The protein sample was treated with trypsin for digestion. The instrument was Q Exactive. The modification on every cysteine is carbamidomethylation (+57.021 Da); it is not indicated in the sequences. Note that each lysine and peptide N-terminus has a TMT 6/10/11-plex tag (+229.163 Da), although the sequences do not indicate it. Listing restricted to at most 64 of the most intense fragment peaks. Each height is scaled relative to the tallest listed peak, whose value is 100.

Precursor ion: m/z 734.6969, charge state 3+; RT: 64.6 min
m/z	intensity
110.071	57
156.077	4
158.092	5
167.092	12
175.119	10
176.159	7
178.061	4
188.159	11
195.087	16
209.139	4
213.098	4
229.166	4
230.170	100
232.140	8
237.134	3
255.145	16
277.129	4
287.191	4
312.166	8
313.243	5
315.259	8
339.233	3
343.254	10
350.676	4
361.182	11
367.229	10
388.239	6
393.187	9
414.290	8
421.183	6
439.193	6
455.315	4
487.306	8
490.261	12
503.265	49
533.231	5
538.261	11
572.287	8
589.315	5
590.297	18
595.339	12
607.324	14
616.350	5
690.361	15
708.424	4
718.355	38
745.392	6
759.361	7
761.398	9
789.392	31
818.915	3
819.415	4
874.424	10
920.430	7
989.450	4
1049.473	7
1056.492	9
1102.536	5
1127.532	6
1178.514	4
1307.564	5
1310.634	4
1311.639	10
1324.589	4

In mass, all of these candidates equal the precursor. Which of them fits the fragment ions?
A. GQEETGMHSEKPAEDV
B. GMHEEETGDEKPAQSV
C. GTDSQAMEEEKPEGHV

(C)

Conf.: firm
Fragment annotation:
230.170	tag ion
110.071	imm H
503.265	b3
718.355	b5
789.392	b6
590.297	b4
255.145	y2
690.361	a5
538.261	y5
761.398	a6
312.166	y3
572.287	b4-H2O
920.430	b7
1049.473	b8
388.239	b2
745.392	EEEK internal
421.183	PEGH internal
1307.564	b10
616.350	EEK internal
1178.514	b9
287.191	b1
237.134	y2-H2O